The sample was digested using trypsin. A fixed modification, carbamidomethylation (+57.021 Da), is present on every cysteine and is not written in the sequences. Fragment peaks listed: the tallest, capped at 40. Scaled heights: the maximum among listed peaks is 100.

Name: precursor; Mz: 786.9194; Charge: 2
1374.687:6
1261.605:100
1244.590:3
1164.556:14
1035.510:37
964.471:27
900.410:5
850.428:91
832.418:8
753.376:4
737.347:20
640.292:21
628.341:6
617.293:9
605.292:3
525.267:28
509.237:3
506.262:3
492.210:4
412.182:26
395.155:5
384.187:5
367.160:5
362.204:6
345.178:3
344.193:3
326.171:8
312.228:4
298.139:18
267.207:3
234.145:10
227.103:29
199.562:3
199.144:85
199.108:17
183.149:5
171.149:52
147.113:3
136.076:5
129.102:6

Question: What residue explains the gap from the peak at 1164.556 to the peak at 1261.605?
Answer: The gap amounts to 97.049; the matching residue is proline (P) at residue mass 97.053.

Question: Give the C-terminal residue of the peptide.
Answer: Residue: lysine (K).

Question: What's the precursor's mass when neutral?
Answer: That works out to 1571.824 Da: (m/z − 1.00728) × 2.

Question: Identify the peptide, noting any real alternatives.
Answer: VVIPEANPIDYQSK (99%)

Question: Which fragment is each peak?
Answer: 1261.605 = y11, 850.428 = y7, 199.144 = b2, 171.149 = a2, 1035.510 = y9, 227.103 = internal-PE, 525.267 = y4, 964.471 = y8, 412.182 = internal-PEAN, 640.292 = y5, 298.139 = internal-PEA, 199.108 = internal-PE-CO, 1164.556 = y10, 234.145 = y2, 617.293 = internal-PIDYQ, 832.418 = y7-H2O, 326.171 = internal-PID, 129.102 = y1-H2O, 1374.687 = y12, 362.204 = y3, 136.076 = immonium Y, 753.376 = y6, 312.228 = b3, 345.178 = y3-NH3, 147.113 = y1, 1244.590 = y11-NH3, 344.193 = y3-H2O, 509.237 = internal-PEANP

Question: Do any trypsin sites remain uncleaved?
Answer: No.